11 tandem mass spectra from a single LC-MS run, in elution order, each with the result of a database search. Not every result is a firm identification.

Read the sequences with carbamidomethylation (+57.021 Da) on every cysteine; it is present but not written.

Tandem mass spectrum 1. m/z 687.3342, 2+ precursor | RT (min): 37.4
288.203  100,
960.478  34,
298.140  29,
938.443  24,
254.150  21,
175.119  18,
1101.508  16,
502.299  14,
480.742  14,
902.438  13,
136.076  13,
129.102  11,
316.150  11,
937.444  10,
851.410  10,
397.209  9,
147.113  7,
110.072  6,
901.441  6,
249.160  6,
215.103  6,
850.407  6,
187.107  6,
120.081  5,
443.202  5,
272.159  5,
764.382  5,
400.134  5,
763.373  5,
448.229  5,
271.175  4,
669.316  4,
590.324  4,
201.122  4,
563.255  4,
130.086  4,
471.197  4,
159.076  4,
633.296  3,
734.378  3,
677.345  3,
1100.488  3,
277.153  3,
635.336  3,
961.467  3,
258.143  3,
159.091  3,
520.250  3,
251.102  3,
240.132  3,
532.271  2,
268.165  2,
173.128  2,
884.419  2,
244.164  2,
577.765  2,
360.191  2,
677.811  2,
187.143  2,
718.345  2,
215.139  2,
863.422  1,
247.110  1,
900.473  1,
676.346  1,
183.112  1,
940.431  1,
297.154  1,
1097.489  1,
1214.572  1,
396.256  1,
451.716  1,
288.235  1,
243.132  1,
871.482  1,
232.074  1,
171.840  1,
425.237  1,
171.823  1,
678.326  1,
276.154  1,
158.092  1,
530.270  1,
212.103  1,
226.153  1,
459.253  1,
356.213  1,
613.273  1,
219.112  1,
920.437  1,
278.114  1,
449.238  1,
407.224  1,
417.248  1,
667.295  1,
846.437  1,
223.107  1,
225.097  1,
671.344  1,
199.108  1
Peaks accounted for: y1 (175.119); y2 (288.203); y3 (448.229); y4 (563.255); y5 (676.346); y6 (763.373); y7 (850.407); y8 (937.444); y9 (1100.488); b2 (159.076); b3 (272.159); y1-NH3 (158.092); y2-NH3 (271.175); b3-H2O (254.150); a3 (244.164); p-NH3++ (677.811); internal-SID-H2O (298.140); internal-SID (316.150); immonium Y (136.076); y5 13C (677.345); y6 13C (764.382); y7 13C (851.410); y8 13C (938.443)
Best candidate: GTLYSSSIDCLR as its M+2 isotope
Confidence in the match: 99%
Formula: C57H94N16O21S
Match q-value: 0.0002

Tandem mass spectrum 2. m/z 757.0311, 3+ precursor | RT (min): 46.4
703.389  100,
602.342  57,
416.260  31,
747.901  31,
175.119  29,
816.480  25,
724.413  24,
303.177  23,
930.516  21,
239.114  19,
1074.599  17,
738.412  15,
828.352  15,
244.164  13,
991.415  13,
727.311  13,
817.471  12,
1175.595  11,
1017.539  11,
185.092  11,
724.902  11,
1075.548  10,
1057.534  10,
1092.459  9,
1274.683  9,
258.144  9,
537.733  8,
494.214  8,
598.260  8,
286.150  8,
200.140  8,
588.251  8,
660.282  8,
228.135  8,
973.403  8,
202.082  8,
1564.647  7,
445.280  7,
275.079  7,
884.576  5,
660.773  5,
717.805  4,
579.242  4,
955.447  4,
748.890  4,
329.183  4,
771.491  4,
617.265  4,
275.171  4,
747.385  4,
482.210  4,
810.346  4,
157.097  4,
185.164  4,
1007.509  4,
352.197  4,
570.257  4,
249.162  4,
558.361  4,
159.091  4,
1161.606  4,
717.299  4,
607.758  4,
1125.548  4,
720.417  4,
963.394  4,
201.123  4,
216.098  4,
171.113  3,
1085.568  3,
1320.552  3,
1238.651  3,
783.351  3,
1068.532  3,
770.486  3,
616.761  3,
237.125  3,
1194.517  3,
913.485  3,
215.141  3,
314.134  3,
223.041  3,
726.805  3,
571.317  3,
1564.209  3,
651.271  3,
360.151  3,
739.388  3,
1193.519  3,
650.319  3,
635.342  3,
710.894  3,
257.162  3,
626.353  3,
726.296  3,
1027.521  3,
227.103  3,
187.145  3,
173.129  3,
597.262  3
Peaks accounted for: y1 (175.119); y2 (303.177); y3 (416.260); y4 (602.342); y5 (703.389); y5++ (352.197); y6 (816.480); y7 (930.516); y8 (1017.539); b2 (185.092); b3 (314.134); b5 (598.260); b6 (727.311); b7 (828.352); b8 (991.415); b9 (1092.459); b10 (1193.519); b10++ (597.262); b13++ (726.296); y2-NH3 (286.150); y7-NH3 (913.485); y9-NH3 (1057.534); b7-H2O (810.346); b8-H2O (973.403); b9-H2O++ (537.733); b10-H2O++ (588.251); b11-H2O++ (616.761); b12-H2O++ (660.282); b13-H2O++ (717.299); b13-NH3++ (717.805); a2 (157.097); internal-LT-CO (187.145); internal-NL-CO (200.140); internal-SN (202.082); internal-LT (215.141); internal-PE (227.103); internal-NL (228.135); internal-NLT (329.183); internal-TGSN (360.151); immonium W (159.091); b11-H2O++ 13C (617.265); b13++ 13C (726.805); b10 13C (1194.517)
Best candidate: SPEFHETYTTGSNLTWLQR as its M+2 isotope
Confidence in the match: 99%
Formula: C101H147N27O33
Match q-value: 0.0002

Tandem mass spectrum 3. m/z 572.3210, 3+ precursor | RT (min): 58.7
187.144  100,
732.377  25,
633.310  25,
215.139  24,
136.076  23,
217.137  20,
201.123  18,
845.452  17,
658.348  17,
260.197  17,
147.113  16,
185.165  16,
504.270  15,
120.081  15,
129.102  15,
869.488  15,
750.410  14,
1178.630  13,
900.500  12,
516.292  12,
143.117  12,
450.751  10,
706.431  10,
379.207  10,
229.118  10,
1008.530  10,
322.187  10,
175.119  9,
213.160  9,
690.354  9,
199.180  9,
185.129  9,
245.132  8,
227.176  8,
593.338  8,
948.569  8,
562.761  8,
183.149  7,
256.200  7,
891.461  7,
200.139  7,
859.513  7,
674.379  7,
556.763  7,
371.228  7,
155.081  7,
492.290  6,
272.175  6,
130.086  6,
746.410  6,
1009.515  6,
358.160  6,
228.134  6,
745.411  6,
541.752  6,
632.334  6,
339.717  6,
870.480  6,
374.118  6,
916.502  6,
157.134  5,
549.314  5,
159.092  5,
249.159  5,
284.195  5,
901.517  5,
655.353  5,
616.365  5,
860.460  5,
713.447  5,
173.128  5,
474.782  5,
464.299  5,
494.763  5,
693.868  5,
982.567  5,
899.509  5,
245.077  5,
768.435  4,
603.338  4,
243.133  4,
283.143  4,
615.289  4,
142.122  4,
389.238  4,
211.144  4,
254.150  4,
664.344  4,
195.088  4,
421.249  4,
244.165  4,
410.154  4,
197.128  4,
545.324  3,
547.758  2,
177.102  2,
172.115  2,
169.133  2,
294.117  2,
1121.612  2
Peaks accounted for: y1 (147.113); y2 (260.197); y3 (389.238); y4 (504.270); y5 (633.310); y6 (732.377); y8 (1008.530); y9 (1121.612); y10 (1178.630); y11++ (658.348); y12++ (693.868); y13++ (750.410); b2 (215.139); b6 (593.338); b7 (706.431); b8 (869.488); b9 (982.567); y1-H2O (129.102); y1-NH3 (130.086); y3-H2O (371.228); b2-H2O (197.128); a2 (187.144); internal-LA-CO (157.134); internal-LA (185.129); internal-LV-CO (185.165); internal-HG (195.088); internal-IL-CO (199.180); internal-VE-CO (201.123); internal-LV (213.160); internal-IL (227.176); internal-VE (229.118); internal-EL (243.133); internal-ED (245.077); internal-LAH (322.187); internal-DEL (358.160); internal-EDE (374.118); internal-LAHG (379.207); immonium Y (136.076)
Best candidate: TILAHGIYLVEDELK as its M+1 isotope
Confidence in the match: 99%
Formula: C79H128N18O24
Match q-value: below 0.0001

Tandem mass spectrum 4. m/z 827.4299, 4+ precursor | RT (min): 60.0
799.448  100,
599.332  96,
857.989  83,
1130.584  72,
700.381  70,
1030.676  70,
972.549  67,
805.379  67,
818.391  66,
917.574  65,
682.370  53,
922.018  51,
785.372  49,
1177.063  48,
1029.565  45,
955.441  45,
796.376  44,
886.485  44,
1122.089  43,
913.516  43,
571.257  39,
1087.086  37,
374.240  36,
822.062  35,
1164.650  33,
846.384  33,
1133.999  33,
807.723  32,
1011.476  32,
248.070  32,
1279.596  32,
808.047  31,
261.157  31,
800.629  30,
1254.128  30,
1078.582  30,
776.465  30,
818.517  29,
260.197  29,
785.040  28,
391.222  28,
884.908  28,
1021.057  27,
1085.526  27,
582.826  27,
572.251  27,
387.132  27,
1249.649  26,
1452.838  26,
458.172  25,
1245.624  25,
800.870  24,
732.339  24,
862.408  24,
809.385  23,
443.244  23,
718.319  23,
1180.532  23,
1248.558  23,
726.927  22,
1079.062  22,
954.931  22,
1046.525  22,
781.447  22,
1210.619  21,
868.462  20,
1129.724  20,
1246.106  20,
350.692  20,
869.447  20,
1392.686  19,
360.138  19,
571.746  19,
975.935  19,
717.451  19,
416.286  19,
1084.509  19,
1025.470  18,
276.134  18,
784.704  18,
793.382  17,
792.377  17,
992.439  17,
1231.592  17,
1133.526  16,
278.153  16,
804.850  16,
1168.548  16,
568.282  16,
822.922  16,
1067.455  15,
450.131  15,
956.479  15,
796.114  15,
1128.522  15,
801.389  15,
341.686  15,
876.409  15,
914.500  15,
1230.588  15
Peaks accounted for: y2 (260.197); y4 (416.286); y7 (717.451); y9 (917.574); y11 (1129.724); y14 (1452.838); y14++ (726.927); y15++ (776.465); y16++ (857.989); y17++ (922.018); y18++ (972.549); y19++ (1029.565); y20++ (1087.086); y21++ (1130.584); y22++ (1210.619); y23++ (1254.128); y24+++ (869.447); b3 (443.244); b5 (599.332); b6 (700.381); b6++ (350.692); b7 (799.448); b8 (886.485); b9 (1046.525); b10 (1133.526); b11 (1248.558); b13++ (732.339); b14++ (796.376); y17-NH3++ (913.516); y19-NH3++ (1021.057); y20-NH3++ (1078.582); y21-NH3++ (1122.089); y23-NH3++ (1245.624); b6-H2O (682.370); b6-H2O++ (341.686); b7-H2O (781.447); b7-H2O++ (391.222); b8-H2O (868.462); p-NH3++++ (822.922); internal-SC (248.070); internal-SCSD (450.131)
Best candidate: KWQGVTVSCSDNTQYVADHVIVTTSLGVLK as its M+1 isotope
Confidence in the match: 99%
Formula: C145H233N39O47S
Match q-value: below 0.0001

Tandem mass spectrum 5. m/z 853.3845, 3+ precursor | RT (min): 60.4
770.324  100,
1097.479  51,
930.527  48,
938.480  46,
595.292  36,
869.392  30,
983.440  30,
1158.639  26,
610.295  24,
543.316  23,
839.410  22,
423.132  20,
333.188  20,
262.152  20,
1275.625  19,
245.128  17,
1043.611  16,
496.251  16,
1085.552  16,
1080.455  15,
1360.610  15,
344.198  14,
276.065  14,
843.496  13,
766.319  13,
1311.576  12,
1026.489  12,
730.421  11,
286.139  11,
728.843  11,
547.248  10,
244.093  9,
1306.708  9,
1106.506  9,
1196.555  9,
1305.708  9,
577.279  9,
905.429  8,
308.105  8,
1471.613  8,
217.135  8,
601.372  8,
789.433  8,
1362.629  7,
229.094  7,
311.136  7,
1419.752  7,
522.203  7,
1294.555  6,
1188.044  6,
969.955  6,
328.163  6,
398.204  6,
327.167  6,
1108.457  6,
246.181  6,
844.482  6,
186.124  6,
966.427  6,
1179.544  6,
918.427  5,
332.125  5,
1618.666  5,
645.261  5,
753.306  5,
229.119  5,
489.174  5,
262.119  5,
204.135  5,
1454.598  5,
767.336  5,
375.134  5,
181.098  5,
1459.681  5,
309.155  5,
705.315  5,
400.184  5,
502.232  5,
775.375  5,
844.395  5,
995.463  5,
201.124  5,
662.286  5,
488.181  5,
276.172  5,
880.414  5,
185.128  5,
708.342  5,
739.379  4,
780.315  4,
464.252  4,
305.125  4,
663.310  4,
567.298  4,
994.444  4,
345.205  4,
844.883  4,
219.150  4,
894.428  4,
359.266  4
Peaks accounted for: y2 (262.152); y3 (333.188); y4 (496.251); y5 (610.295); y6 (770.324); y7 (869.392); y8 (983.440); y9 (1097.479); y10 (1196.555); y11 (1311.576); y12 (1471.613); y13 (1618.666); b2 (276.172); b4 (464.252); b5 (595.292); b7 (839.410); b8 (938.480); b9 (1085.552); b11 (1360.610); b12 (1459.681); b14++ (844.395); y2-NH3 (245.128); y6-NH3 (753.306); y9-NH3 (1080.455); y11-NH3 (1294.555); y12-NH3 (1454.598); b5-H2O (577.279); a5 (567.298); internal-NN (229.094); internal-CD (276.065); internal-FC (308.105); internal-VNN (328.163); internal-PFV (344.198); internal-CDV (375.134); internal-FCD (423.132); internal-CDVN (489.174); internal-VFCD (522.203); internal-PFVFCD (766.319)
Best candidate: KFSTMPFVFCDVNNVCNYASR as its M+2 isotope
Confidence in the match: 90%
Formula: C112H166N30O33S3
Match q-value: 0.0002

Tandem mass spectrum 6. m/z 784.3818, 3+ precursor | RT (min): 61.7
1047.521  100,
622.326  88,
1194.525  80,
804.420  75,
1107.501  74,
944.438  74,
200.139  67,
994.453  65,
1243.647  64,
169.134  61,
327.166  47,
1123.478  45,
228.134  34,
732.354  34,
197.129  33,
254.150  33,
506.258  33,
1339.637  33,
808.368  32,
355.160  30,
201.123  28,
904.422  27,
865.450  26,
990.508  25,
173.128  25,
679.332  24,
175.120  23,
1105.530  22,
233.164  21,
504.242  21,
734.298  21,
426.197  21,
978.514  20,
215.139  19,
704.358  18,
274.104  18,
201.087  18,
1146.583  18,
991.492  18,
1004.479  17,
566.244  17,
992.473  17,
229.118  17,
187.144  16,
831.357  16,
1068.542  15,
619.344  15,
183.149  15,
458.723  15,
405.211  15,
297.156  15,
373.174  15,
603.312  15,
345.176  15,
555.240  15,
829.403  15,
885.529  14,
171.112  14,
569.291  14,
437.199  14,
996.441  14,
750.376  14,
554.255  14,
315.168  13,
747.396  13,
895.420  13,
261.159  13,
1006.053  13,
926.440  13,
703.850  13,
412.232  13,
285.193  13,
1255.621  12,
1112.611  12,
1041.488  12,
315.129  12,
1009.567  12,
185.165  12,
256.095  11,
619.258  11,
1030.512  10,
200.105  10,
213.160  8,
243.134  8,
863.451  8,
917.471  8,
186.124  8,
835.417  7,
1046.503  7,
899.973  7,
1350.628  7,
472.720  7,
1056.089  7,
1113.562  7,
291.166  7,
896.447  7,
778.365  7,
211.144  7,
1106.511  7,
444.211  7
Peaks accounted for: y3 (291.166); y4 (405.211); y5 (506.258); y6 (619.344); y7 (747.396); y8 (804.420); y9 (990.508); y10 (1047.521); y11 (1146.583); y12 (1243.647); y12++ (622.326); y13++ (703.850); b4 (504.242); b6 (734.298); b7 (831.357); b8 (944.438); b8++ (472.720); b9 (1107.501); b9++ (554.255); y2-H2O (186.124); b8-H2O (926.440); p-NH3+++ (778.365); internal-PVG (254.150); y13++ 13C (704.358)
Best candidate: DPYKDDPLYPVGWGQLTNSGK as its M+1 isotope
Confidence in the match: 99%
Formula: C107H156N26O34
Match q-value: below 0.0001

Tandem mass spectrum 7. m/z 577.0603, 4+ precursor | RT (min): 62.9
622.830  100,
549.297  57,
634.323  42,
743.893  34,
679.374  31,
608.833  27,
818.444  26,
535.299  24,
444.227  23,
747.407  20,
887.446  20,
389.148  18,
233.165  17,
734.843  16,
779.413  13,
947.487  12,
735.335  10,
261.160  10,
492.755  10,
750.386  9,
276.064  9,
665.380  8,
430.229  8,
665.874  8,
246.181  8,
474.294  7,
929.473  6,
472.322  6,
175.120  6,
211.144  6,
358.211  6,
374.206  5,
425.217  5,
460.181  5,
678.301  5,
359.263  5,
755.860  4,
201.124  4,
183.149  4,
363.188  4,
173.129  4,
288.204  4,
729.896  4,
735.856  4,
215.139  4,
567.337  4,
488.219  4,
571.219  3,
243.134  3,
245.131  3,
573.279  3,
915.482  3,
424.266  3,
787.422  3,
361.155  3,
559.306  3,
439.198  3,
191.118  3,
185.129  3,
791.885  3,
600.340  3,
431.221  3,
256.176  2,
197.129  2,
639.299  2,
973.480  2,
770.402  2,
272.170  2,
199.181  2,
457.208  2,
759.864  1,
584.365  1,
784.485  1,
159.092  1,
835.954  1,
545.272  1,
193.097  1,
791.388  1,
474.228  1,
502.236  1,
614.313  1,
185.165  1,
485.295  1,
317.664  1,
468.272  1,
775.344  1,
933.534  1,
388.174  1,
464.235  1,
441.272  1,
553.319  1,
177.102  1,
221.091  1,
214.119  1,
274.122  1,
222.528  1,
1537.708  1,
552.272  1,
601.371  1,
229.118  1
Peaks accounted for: y2 (246.181); y3 (359.263); y4 (474.294); y5 (634.323); y5++ (317.664); y6 (747.407); y6++ (374.206); y7 (818.444); y8 (947.487); b2 (256.176); b4 (424.266); b5++ (261.160); b7 (750.386); b8 (887.446); b8++ (444.227); b9++ (492.755); b10++ (549.297); b11++ (622.830); b12++ (679.374); b13++ (743.893); b14++ (779.413); b15++ (835.954); b17++ (973.480); y8-H2O (929.473); b11-NH3++ (614.313); b14-H2O++ (770.402); internal-PL-CO (183.149); internal-AL (185.129); internal-VP (197.129); internal-DI-CO (201.124); internal-PL (211.144); internal-IE-CO (215.139); internal-DI (229.118); internal-IE (243.134); internal-LC (274.122); internal-CD (276.064); internal-PLF (358.211); internal-LCD (389.148); internal-CDIV (488.219); internal-LCDI (502.236); internal-PLFIE (600.340)
Best candidate: RVPAPNDHPLFIEALCDIVK as its M+1 isotope
Confidence in the match: 99%
Formula: C104H166N28O29S
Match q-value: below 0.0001

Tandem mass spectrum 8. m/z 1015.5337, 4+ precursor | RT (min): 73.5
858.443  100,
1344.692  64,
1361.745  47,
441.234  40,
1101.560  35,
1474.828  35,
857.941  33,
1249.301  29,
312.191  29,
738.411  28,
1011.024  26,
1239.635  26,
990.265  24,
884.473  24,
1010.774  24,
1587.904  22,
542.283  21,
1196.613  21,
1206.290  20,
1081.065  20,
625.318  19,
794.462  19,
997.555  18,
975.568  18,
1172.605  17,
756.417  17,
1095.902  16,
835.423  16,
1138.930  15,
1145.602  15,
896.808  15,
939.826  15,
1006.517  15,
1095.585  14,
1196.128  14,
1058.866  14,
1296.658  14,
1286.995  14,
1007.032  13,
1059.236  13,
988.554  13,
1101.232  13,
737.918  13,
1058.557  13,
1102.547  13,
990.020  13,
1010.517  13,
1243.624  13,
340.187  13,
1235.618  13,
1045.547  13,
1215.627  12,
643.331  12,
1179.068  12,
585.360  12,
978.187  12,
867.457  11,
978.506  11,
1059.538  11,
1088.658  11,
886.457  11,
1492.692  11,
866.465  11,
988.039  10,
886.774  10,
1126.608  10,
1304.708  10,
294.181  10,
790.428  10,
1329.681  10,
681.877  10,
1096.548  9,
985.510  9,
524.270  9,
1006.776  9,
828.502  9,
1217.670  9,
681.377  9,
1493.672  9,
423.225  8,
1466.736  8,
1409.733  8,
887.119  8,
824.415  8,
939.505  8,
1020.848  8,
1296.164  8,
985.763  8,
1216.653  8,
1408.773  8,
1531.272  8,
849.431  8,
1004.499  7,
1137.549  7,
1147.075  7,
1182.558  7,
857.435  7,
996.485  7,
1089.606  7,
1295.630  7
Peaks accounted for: y5 (585.360); y7 (828.502); y8 (975.568); y9 (1088.658); y10 (1217.670); y11 (1304.708); y12 (1361.745); y12++ (681.377); y13 (1474.828); y13++ (737.918); y14 (1587.904); y14++ (794.462); y17++ (988.039); y18++ (1045.547); y19++ (1081.065); y20++ (1145.602); y21++ (1196.128); y22++ (1239.635); y23++ (1296.164); y24++ (1344.692); y24+++ (896.808); y25++ (1408.773); y25+++ (939.505); y27+++ (1020.848); y28+++ (1058.557); y29+++ (1101.232); y30+++ (1138.930); y31+++ (1172.605); y32+++ (1206.290); y33+++ (1249.301); y34+++ (1286.995); b3 (312.191); b4 (441.234); b5 (542.283); b6 (643.331); b7 (756.417); b8 (884.473); b9 (997.555); b10 (1126.608); b14++ (790.428); b21++ (1179.068); b22++ (1235.618); b3-H2O (294.181); b4-H2O (423.225); b5-H2O (524.270); b6-H2O (625.318); b7-H2O (738.411); b8-H2O (866.465); b8-NH3 (867.457); p-H2O++++ (1010.517); p-NH3++++ (1010.774); internal-PIE (340.187); y12++ 13C (681.877); p-NH3++++ 13C (1011.024); y29+++ 13C (1101.560); y23++ 13C (1296.658)
Best candidate: TPIETTIQIEDKPLSTEADCNIIIGSELFSRPEVLK as its M+2 isotope
Confidence in the match: 99%
Formula: C178H294N44O61S
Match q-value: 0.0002

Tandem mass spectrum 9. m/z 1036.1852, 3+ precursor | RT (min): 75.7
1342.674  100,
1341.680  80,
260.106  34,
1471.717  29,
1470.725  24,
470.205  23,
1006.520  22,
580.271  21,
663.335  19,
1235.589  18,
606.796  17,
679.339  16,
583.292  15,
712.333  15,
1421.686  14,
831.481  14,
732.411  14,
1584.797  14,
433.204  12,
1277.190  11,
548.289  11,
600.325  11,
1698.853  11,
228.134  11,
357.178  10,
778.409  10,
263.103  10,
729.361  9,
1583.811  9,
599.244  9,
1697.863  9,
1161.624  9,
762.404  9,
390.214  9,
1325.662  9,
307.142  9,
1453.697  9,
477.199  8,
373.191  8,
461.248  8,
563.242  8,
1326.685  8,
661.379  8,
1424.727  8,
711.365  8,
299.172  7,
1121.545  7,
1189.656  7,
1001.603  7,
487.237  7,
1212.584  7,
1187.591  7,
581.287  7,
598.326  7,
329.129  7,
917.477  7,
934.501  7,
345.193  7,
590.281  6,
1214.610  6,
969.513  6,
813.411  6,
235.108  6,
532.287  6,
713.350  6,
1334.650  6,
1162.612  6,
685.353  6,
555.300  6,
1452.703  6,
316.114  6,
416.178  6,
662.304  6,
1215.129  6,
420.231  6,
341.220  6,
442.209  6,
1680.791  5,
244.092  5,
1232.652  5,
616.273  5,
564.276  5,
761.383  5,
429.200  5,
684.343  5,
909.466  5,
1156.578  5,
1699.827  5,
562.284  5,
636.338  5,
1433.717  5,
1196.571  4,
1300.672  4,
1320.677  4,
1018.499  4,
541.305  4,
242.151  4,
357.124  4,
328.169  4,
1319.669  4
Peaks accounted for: y3 (390.214); y4 (461.248); y5 (532.287); y6 (663.335); y7 (762.404); y8 (909.466); y9 (1006.520); y10 (1121.545); y11 (1235.589); y12 (1334.650); y13 (1421.686); y15 (1680.791); b3 (316.114); b4 (429.200); b6 (685.353); b7 (813.411); b11 (1212.584); b11++ (606.796); b12 (1325.662); b13 (1424.727); y3-NH3 (373.191); internal-NEI (357.178); internal-SVND (416.178)
Best candidate: ADELKQQGVNEIVCVSVNDPFVMAAWGK as its M+2 isotope
Confidence in the match: 99%
Formula: C136H214N36O43S2
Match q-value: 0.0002

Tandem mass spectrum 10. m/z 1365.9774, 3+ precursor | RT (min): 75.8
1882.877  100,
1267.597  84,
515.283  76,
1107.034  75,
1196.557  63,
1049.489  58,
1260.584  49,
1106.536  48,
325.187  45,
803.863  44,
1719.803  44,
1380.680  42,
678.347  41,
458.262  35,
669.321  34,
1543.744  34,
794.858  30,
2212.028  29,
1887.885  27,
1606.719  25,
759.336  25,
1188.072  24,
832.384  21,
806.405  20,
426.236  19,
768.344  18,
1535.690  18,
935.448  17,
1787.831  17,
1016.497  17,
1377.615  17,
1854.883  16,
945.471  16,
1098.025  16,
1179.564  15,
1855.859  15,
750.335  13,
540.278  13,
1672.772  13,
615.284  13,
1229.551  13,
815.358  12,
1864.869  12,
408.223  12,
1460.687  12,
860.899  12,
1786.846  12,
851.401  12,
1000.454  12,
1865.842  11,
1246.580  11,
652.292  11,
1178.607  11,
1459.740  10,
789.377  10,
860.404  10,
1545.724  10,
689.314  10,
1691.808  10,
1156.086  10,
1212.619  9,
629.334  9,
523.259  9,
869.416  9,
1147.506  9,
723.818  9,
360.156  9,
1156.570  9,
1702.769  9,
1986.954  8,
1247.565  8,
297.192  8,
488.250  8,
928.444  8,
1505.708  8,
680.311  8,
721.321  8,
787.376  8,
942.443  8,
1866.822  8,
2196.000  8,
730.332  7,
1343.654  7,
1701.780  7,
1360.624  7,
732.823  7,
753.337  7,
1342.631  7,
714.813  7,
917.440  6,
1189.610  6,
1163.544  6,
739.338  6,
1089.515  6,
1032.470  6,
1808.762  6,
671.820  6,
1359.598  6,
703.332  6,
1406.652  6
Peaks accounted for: y4 (458.262); y5 (515.283); y6 (678.347); y7 (806.405); y8 (935.448); y9 (1049.489); y10 (1196.557); y11 (1267.597); y12 (1380.680); y13 (1543.744); y14 (1672.772); y15 (1786.846); y16 (1887.885); y17 (1986.954); y19 (2212.028); y19++ (1106.536); y20++ (1188.072); b9 (1032.470); b10 (1147.506); b11 (1246.580); b12 (1377.615); b12++ (689.314); b13++ (732.823); b14 (1535.690); b14++ (768.344); b15 (1606.719); b15++ (803.863); b16 (1719.803); b16++ (860.404); b17 (1882.877); y7-NH3 (789.377); y8-H2O (917.440); y19-NH3++ (1098.025); y20-NH3++ (1179.564); b3-H2O (360.156); b11-NH3 (1229.551); b11-NH3++ (615.284); b12-H2O (1359.598); b12-H2O++ (680.311); b13-H2O++ (723.818); b14-H2O++ (759.336); b15-H2O++ (794.858); b16-H2O (1701.780); b16-NH3 (1702.769); b16-H2O++ (851.401); b17-H2O (1864.869); b17-NH3 (1865.842); a16 (1691.808); a17 (1854.883); internal-PQV (325.187); internal-PQVT (426.236); internal-YPQV (488.250); internal-PQVTN (540.278); internal-PQVTNE (669.321); b16++ 13C (860.899); y19++ 13C (1107.034)
Best candidate: ETFPNATDRDVMSAALYPQVTNEYLAFNEQYGPVDK as its M+2 isotope
Confidence in the match: 99%
Formula: C182H269N45O61S
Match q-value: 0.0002

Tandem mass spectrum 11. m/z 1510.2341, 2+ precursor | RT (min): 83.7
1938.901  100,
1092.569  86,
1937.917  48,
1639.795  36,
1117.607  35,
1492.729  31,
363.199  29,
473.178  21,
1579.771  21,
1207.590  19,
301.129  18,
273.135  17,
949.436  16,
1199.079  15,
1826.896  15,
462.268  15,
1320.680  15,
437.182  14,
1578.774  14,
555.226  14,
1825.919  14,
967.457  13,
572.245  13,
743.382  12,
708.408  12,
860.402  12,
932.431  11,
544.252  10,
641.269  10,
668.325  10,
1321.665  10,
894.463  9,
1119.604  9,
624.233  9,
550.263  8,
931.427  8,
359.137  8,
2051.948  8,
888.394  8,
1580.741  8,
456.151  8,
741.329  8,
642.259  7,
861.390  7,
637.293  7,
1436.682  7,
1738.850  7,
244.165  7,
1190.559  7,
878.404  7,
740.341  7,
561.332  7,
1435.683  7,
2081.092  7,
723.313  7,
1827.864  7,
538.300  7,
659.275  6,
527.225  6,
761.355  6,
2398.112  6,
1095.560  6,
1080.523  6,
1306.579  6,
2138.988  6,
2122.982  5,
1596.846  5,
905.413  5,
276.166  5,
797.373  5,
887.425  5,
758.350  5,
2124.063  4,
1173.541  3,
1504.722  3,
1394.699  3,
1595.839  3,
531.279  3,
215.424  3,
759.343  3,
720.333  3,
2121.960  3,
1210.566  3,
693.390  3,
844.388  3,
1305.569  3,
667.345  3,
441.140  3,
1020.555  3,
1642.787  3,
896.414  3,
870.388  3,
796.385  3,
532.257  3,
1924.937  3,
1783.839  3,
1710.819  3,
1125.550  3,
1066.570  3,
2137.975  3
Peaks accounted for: y4 (538.300); y5 (667.345); y6 (796.385); y9 (1125.550); y13 (1579.771); y14 (1710.819); y16 (1938.901); y17 (2051.948); y18 (2122.982); b3 (437.182); b4 (550.263); b5 (637.293); b8 (896.414); b9 (967.457); b10 (1080.523); b4-H2O (532.257); b6-H2O (720.333); b8-H2O (878.404); b9-H2O (949.436)
Best candidate: SYWLSTSAAIPMMPVEESQ[Deamidated]IEEYISR as its M+1 isotope
Confidence in the match: 70%
Not ruled out: SYWLSTSAAIPMMPVEESQIEEYISR as its M+2 isotope 15%; other 15%
The 1 Da shift has two readings: isotope or deamidation.

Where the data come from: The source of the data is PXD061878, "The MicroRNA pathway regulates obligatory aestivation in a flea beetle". The sample material stems from Psylliodes chrysocephalus. Experimental condition: material: whole body, adult females (pool of 4). Digestion of the proteins employed trypsin. How were the spectra acquired? On Q Exactive, using HCD.